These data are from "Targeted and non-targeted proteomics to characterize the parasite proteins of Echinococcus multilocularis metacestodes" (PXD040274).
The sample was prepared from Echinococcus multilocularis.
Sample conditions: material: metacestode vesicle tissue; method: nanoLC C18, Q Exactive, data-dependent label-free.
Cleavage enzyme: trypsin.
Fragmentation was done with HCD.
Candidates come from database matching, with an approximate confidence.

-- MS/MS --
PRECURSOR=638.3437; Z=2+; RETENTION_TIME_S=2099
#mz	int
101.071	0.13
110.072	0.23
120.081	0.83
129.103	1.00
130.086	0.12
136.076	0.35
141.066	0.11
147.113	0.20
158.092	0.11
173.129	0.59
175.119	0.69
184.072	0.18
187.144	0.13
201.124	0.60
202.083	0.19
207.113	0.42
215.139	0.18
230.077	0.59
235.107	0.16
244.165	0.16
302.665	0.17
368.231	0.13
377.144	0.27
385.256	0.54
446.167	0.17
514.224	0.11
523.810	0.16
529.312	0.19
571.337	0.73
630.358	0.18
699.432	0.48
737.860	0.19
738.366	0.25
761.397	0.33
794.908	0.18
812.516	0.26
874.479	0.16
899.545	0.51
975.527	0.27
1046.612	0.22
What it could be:
#1 NDFSLKWPIR | 99%
Modified residues: none
Error: -3.4 ppm
Matched intensity: 61%
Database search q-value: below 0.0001
Source protein: Actin protein 3B (EmuJ_000292600, A0A068XZE9)
Protein positions: 73-82
Explained peaks:
120.081	imm(F)
158.092	y1-NH3
173.129	int. SL-CO
175.119	y1
201.124	int. SL
202.083	a2
207.113	int. FS-CO
230.077	b2
235.107	int. FS
368.231	y3-NH3
377.144	b3
385.256	y3
446.167	b4-H2O
523.810	y8++
571.337	y4
699.432	y5
812.516	y6
899.545	y7
1046.612	y8